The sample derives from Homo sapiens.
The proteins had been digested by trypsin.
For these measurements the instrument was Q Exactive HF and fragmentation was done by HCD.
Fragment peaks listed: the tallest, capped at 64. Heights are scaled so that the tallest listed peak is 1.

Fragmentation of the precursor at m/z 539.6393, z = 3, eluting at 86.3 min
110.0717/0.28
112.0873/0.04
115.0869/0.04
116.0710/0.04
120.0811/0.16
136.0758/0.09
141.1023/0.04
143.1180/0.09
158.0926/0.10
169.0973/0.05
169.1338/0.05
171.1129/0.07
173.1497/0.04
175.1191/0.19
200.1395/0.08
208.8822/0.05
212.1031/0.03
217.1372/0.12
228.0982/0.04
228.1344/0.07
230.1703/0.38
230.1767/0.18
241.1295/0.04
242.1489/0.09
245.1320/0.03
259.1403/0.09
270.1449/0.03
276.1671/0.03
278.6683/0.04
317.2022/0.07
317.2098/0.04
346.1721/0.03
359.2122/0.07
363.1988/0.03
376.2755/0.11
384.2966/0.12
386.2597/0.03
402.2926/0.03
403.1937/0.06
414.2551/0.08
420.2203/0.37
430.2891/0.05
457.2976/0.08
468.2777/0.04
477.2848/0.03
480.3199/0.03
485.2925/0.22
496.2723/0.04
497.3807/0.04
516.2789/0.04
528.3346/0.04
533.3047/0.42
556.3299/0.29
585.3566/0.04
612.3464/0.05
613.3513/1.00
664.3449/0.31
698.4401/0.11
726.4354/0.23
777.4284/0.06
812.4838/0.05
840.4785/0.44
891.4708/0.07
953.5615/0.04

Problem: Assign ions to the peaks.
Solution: 112.0873 Imm-R-NH3; 143.1180 int(GI-CO); 158.0926 y1-NH3; 171.1129 int(GI); 175.1191 y1; 200.1395 int(IN-CO); 217.1372 int(LM-CO); 228.1344 int(IN); 230.1703 whole tag; 242.1489 int(AGI); 245.1320 int(LM); 259.1403 y2-NH3; 276.1671 y2; 346.1721 y3-NH3; 363.1988 y3; 386.2597 a2; 403.1937 y4-NH3; 414.2551 b2; 420.2203 y4; 457.2976 a3; 485.2925 b3; 516.2789 y5-NH3; 528.3346 a4; 533.3047 y5; 556.3299 b4; 585.3566 a5; 613.3513 b5; 664.3449 y6; 698.4401 a6; 726.4354 b6; 777.4284 y7; 812.4838 a7; 840.4785 b7; 891.4708 y8; 953.5615 b8

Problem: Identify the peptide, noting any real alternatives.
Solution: {"[+229.1629]-PSAAGINLMIGSTR": "secure"}

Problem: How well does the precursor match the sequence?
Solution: The m/z calculates to 539.6379, so the error is +2.6 ppm.

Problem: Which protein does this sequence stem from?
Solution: ATP-dependent RNA helicase A (DHX9, Q08211), residues 1141 to 1154.

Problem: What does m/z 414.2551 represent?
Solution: The ion b2 accounts for m/z 414.2551: the first 2 residues (PS), charge 1+.

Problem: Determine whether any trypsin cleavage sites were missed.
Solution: Count: 0.